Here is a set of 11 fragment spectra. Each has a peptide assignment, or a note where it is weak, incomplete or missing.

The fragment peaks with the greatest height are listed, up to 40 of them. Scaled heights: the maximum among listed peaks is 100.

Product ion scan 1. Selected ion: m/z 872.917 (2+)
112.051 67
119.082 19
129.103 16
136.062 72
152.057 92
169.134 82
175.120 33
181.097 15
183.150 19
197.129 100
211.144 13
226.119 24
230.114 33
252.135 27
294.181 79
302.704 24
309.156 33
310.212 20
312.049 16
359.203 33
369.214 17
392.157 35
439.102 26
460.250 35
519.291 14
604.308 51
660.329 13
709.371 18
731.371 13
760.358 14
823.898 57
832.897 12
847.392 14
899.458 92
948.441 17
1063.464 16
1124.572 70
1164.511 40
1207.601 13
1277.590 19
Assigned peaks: 175.12 -> y1 | 230.11 -> b2 | 309.16 -> b3-H2O | 392.16 -> internal PLT(+79.97) | 460.25 -> y4 | 604.31 -> y12-H3PO4++ | 660.33 -> y6 | 709.37 -> y14-H3PO4++ | 731.37 -> y7 | 899.46 -> y9 | 1124.57 -> y11 | 1207.60 -> y12-H3PO4
Possible peptides:
1. TQPLT(+79.97)PQPAAAEPTSR - confident, 99%
Chemical formula: C71H118N21O28P | Intensity explained: 31% | Protein match: CAP-Gly domain-containing protein (NCU07400, Q7S1L4)

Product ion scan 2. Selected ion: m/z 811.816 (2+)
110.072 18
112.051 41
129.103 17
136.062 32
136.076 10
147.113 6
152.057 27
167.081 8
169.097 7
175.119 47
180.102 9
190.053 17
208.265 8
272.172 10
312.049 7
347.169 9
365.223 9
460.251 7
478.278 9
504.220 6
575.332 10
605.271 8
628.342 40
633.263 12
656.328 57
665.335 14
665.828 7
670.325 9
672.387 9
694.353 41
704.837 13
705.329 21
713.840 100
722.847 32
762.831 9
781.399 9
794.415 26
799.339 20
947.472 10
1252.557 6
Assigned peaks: 136.08 -> imm Y | 175.12 -> y1 | 347.17 -> y3 | 460.25 -> y4 | 504.22 -> b4-H3PO4 | 628.34 -> y6 | 633.26 -> b5-H3PO4 | 762.83 -> precursor-H3PO4++ | 794.42 -> y8-H3PO4
Possible peptides:
1. DYS(+79.97)REPS(+79.97)PALGDR - confident, 99%
Chemical formula: C61H97N19O29P2 | Intensity explained: 22% | Protein match: RRM domain-containing protein (NCU09901, Q7S0E6)

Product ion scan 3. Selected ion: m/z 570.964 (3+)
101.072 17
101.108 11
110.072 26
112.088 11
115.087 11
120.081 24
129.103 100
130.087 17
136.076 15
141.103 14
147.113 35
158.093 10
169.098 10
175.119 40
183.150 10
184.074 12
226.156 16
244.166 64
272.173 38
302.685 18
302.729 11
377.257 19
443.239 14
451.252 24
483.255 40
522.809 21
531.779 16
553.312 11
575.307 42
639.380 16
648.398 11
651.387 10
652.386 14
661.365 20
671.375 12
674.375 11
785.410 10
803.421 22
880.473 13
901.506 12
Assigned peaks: 101.11 -> imm K | 112.09 -> imm R-NH3 | 129.10 -> y1-H2O | 130.09 -> y1-NH3 | 147.11 -> y1 | 175.12 -> b3-H2O++ | 226.16 -> y2-H2O | 244.17 -> y2 | 483.26 -> b8-H3PO4++ | 531.78 -> b9-H3PO4++ | 648.40 -> y6
Possible peptides:
1. RIPM(+15.99)PRDT(+79.97)PPPIPK - probable, 90%
Chemical formula: C73H124N21O22PS | Intensity explained: 42% | Protein match: Wbp11/ELF5/Saf1 N-terminal domain-containing protein (NCU09070, Q7SFS9)

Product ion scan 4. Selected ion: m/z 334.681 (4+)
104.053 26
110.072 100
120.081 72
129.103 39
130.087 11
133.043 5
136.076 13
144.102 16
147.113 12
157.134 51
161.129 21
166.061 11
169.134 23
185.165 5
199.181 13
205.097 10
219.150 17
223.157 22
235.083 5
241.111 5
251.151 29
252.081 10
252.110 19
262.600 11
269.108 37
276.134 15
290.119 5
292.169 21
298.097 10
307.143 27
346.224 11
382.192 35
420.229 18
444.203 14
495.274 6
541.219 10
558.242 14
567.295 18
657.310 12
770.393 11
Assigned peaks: 104.05 -> imm M | 110.07 -> imm H | 129.10 -> y1-H2O | 130.09 -> y1-NH3 | 133.04 -> imm C(cam) | 147.11 -> y1 | 157.13 -> a2 | 290.12 -> y2-NH3 | 307.14 -> y2 | 382.19 -> internal IMH | 444.20 -> y3 | 495.27 -> internal IMHL | 541.22 -> y4-NH3 | 558.24 -> y4 | 657.31 -> y5 | 770.39 -> y6
Possible peptides:
1. AIMHLLVNHC(+57.02)K - confident, 99%
Chemical formula: C58H98N18O14S2 | Intensity explained: 47% | Protein match: dynamin GTPase (NCU09808, Q7SDJ3)

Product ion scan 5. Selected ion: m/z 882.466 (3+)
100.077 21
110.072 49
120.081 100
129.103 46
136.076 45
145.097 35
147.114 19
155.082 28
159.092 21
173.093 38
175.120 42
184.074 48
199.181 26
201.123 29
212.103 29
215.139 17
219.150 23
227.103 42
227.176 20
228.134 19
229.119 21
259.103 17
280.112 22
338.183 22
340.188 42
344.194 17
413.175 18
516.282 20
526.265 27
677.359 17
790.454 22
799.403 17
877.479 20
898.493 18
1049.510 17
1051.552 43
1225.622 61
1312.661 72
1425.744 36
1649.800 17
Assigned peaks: 110.07 -> imm H | 136.08 -> imm Y | 145.10 -> a2 | 155.08 -> b2-H2O | 173.09 -> b2 | 175.12 -> y1 | 199.18 -> internal LL-CO | 201.12 -> internal LS | 212.10 -> b3-H2O | 227.10 -> internal PE | 227.18 -> internal LL | 228.13 -> internal VQ | 229.12 -> internal EV | 259.10 -> internal GSGG | 338.18 -> internal LSH | 340.19 -> internal IPE | 413.18 -> b6-H2O | 526.27 -> b7-H2O | 799.40 -> y6 | 898.49 -> y7 | 1051.55 -> y18++ | 1225.62 -> y10 | 1312.66 -> y11 | 1425.74 -> y12
Possible peptides:
1. ATGSGGIPELLSHLSPTEVQYAYVR - probable, 90%
Chemical formula: C118H185N31O38 | Intensity explained: 64% | Protein match: ADF-H domain-containing protein (NCU08053, Q7SGN0)

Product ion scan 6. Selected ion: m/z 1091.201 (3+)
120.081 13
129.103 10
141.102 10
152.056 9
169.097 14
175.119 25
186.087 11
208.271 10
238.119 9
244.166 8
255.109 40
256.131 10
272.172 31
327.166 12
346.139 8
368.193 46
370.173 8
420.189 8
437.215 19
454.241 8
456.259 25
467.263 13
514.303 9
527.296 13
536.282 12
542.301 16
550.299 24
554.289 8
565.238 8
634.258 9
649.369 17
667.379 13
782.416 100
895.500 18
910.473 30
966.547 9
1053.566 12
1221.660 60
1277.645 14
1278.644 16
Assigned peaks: 141.10 -> internal PA-CO | 169.10 -> internal PA | 175.12 -> y1 | 186.09 -> b2 | 238.12 -> internal PAS-H2O | 255.11 -> b3-H3PO4 | 256.13 -> internal PAS | 272.17 -> y2 | 327.17 -> internal PASA | 368.19 -> b4-H3PO4 | 456.26 -> y4 | 467.26 -> b5-H3PO4 | 527.30 -> y5 | 554.29 -> b6-H3PO4 | 565.24 -> b5 | 634.26 -> b6-H2O | 667.38 -> b7-H3PO4 | 782.42 -> y8 | 895.50 -> y9 | 1053.57 -> y11 | 1221.66 -> y13
Possible peptides:
1. NAS(+79.97)IVSLPGAGAGAGTGTGAATSTPASALPSAAPSPR - probable, 90%
Chemical formula: C134H224N41O52P | Intensity explained: 66% | Protein match: Phosphatidylinositol:UDP-GlcNAc transferase PIG-C (NCU02137, Q7SE39)

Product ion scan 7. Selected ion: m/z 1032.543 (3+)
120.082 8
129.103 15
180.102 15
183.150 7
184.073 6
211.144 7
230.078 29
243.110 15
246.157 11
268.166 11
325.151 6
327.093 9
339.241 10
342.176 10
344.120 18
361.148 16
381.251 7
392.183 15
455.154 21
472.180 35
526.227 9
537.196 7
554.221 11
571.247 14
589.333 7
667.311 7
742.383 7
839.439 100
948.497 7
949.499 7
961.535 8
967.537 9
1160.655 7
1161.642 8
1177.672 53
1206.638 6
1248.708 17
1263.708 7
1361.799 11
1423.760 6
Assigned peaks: 120.08 -> imm F | 183.15 -> internal PL-CO | 211.14 -> internal PL | 230.08 -> b2 | 243.11 -> internal NQ | 246.16 -> y2 | 327.09 -> b3-NH3 | 339.24 -> internal PLK | 342.18 -> internal NQV | 344.12 -> b3 | 392.18 -> internal LYD | 455.15 -> b4-NH3 | 472.18 -> b4 | 554.22 -> b5-NH3 | 571.25 -> b5 | 589.33 -> y11++ | 667.31 -> b6-NH3 | 742.38 -> y7 | 839.44 -> y8 | 961.54 -> y18++ | 967.54 -> y9 | 1160.66 -> y11-NH3 | 1177.67 -> y11 | 1206.64 -> y22++ | 1248.71 -> y12 | 1361.80 -> y13
Possible peptides:
1. NDNQVLYDLVGQFLDLAPLKPPQAAEAR - probable, 90%
Chemical formula: C139H219N37O43 | Intensity explained: 78% | Protein match: Small ribosomal subunit protein bS1m (mrp51, A7UWX2)

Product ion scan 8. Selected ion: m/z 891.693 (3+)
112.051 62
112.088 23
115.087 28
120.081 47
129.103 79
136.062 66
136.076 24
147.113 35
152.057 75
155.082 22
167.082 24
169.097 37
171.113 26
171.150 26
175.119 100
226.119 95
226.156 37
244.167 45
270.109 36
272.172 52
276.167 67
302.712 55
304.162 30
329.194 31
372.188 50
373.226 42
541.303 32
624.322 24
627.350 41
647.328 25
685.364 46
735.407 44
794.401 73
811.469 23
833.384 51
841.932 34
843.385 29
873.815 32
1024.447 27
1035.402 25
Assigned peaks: 112.09 -> imm R-NH3 | 175.12 -> y1 | 304.16 -> y2 | 541.30 -> b5-NH3 | 811.47 -> b8-H3PO4 | 873.82 -> y15-H2O++ | 1035.40 -> y8
Possible peptides:
1. KTNTLGLT(+79.97)PGDESDEDDENEEER - unlikely, 25%
2. KTNTLGLTPGDES(+79.97)DEDDENEEER - unlikely, 20%
3. KTNT(+79.97)LGLTPGDESDEDDENEEER - unlikely, 10%
4. KT(+79.97)NTLGLTPGDESDEDDENEEER - unlikely, 5%

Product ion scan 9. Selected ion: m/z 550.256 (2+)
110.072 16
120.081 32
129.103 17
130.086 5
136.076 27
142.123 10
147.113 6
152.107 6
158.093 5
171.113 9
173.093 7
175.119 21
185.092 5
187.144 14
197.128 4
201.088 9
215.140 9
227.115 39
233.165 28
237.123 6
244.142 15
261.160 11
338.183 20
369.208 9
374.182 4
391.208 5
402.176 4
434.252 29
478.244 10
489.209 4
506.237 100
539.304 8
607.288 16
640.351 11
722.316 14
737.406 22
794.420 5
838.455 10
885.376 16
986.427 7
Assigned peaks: 136.08 -> imm Y | 158.09 -> y1-NH3 | 175.12 -> y1 | 187.14 -> a2 | 197.13 -> b2-H2O | 215.14 -> b2 | 478.24 -> y4 | 607.29 -> y5 | 722.32 -> y6 | 885.38 -> y7 | 986.43 -> y8
Possible peptides:
1. LTYDEAMTR - confident, 99%
Chemical formula: C46H74N12O17S | Intensity explained: 24% | Protein match: Aspartyl-tRNA synthetase (NCU02585, Q7SHN3)

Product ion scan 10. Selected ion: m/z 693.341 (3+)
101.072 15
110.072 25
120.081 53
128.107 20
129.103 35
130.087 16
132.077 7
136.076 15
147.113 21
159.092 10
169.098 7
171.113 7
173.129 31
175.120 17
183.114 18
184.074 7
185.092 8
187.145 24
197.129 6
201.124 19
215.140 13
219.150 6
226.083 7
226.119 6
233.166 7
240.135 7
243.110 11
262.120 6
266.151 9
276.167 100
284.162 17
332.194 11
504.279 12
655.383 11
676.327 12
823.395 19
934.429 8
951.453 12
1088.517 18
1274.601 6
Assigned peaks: 101.07 -> imm Q | 110.07 -> imm H | 120.08 -> imm F | 159.09 -> imm W | 173.13 -> a2 | 175.12 -> y1 | 183.11 -> b2-H2O | 187.15 -> internal TL-CO | 197.13 -> internal TL-H2O | 201.12 -> b2 | 215.14 -> internal TL | 243.11 -> internal NQ | 262.12 -> internal FN | 276.17 -> y2 | 284.16 -> b3-H2O | 504.28 -> y4 | 676.33 -> y6 | 823.40 -> y7 | 934.43 -> y8-NH3 | 951.45 -> y8 | 1088.52 -> y9 | 1274.60 -> y10
Possible peptides:
1. VTTLFNQWHQFGDIDTR - confident, 99%
Chemical formula: C94H136N26O28 | Intensity explained: 68% | Protein match: Zinc-containing alcohol dehydrogenase (mig-6, Q7S0R4)

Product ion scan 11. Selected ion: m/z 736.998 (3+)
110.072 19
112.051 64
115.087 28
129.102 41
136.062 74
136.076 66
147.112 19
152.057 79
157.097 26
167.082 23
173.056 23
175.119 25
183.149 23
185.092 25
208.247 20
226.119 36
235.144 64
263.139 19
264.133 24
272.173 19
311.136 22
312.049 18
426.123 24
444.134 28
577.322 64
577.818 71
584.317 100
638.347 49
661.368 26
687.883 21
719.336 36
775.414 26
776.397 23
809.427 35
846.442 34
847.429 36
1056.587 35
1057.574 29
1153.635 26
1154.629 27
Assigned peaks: 129.10 -> y1-H2O | 147.11 -> y1 | 173.06 -> b2 | 444.13 -> b5-H3PO4 | 577.32 -> y11++ | 661.37 -> y6 | 775.41 -> y7 | 846.44 -> y8 | 1056.59 -> y10 | 1153.64 -> y11 | 1154.63 -> y11 isotope
Possible peptides:
1. DGSDS(+79.97)PSGSVSPPIANGTNNKK - possible, 50%
2. DGSDSPSGSVS(+79.97)PPIANGTNNKK - unlikely, 20%
3. DGS(+79.97)DSPSGSVSPPIANGTNNKK - unlikely, 5%
4. DGSDSPSGS(+79.97)VSPPIANGTNNKK - unlikely, 5%
Protein match: GTP cyclohydrolase 1 (gch-1, P51599)

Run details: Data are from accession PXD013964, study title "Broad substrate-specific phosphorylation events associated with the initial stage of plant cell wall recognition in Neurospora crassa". The specimen is from Neurospora crassa. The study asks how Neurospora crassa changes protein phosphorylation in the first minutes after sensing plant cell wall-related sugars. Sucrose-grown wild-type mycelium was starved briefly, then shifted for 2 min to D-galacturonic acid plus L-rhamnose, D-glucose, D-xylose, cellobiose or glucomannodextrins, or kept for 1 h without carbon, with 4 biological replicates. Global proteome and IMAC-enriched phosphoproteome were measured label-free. Digestion: trypsin. Spectra from Q Exactive.